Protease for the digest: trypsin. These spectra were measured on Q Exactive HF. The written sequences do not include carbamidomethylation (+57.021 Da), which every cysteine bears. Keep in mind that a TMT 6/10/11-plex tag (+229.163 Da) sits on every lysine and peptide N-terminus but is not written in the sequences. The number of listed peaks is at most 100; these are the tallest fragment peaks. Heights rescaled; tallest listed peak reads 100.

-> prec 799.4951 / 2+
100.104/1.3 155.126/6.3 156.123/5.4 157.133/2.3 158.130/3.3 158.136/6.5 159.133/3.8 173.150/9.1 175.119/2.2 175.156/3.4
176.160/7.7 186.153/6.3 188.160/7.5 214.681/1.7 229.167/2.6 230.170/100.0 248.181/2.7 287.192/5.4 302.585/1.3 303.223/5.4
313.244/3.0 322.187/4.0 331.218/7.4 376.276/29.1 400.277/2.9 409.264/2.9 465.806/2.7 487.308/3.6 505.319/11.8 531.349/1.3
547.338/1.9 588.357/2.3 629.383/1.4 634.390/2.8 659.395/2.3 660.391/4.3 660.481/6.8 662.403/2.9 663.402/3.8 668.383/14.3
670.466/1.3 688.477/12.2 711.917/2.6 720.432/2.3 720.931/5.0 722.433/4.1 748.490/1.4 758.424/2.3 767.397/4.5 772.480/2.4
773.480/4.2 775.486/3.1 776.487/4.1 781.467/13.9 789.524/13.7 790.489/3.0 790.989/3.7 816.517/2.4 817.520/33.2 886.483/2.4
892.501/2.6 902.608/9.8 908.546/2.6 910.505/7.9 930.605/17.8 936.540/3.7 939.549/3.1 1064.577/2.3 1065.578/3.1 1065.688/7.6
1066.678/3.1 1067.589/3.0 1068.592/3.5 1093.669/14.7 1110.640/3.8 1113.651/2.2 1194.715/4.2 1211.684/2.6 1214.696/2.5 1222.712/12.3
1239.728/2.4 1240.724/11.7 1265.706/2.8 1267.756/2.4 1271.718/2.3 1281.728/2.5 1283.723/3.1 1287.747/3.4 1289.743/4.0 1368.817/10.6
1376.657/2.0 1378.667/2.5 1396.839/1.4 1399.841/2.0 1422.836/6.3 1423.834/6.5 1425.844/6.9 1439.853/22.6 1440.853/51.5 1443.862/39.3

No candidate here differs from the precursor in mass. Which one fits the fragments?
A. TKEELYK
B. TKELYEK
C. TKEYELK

B. The counts of b and y ions that match are 9 for A, 14 for B and 9 for C.

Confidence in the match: very strong, 99%
Identified fragments:
cleaved tag: 230.170
a1: 303.223
b1: 331.218
y1: 376.276
b4++: 465.806
y2-H2O: 487.308
y2: 505.319
b5++: 547.338
y6++: 634.390
a2: 660.481
y3: 668.383
b2-H2O: 670.466
b2: 688.477
y4: 781.467
a3: 789.524
precursor-H2O++: 790.489
precursor-H2O++ isotope: 790.989
b3: 817.520
y5-H2O: 892.501
a4: 902.608
y5: 910.505
b4: 930.605
b5: 1093.669
a6: 1194.715
b6: 1222.712